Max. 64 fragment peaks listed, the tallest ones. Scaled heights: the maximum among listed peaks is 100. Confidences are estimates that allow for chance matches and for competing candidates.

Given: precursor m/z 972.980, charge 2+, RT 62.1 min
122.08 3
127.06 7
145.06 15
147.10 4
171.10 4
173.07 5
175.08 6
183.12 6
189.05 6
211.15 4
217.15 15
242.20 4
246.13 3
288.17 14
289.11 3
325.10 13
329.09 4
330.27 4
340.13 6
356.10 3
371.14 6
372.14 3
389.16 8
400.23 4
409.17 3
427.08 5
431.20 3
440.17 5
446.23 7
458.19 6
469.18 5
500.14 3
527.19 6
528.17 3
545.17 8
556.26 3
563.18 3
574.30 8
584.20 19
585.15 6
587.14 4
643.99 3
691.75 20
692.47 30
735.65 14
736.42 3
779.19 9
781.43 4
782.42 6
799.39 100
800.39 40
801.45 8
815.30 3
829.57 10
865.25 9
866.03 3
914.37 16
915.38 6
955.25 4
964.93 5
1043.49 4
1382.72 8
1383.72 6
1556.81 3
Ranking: {"SEATSSPLEEDPKQSLAR": "99%"}
Mods: none | Monoisotopic mass: 1943.9436 Da | Backbone bonds with an ion: 12 of 17 | Protein's organism: Mus musculus | Order not shown by the fragments: S1-E2, P7-E9, P12-K13, S15-L16
Fragment matches: y1 = 175.08, a2 = 189.05, b2 = 217.15, y2 = 246.13, b3 = 288.17, b4-H2O = 371.14, b4 = 389.16, y4 = 446.23, b5-H2O = 458.19, b6-H2O = 545.17, y5-H2O = 556.26, b6 = 563.18, y5 = 574.30, y12++ = 691.75, y13++ = 735.65, y14++ = 779.19, y7-H2O = 781.43, y7-NH3 = 782.42, y7 = 799.39, y7 iso1 = 800.39, y15++ = 829.57, y16++ = 865.25, y8 = 914.37, y8 iso1 = 915.38, y9 = 1043.49, y12 = 1382.72, y12 iso1 = 1383.72, y14 = 1556.81

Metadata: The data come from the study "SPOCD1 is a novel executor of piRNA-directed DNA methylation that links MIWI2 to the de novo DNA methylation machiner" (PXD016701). Derived from Mus musculus. Recorded for this sample: material: foetal testis; time: embryonic day 16.5; genotype: Spocd1 HA-tagged (Spocd1HA/+); treatment: benzonase; extract: anti-HA immunoprecipitation. enzyme=trypsin. The measurements used Orbitrap Fusion Lumos as the mass spectrometer and HCD for fragmentation. Fragment masses are of low resolution, good to about 0.5 m/z.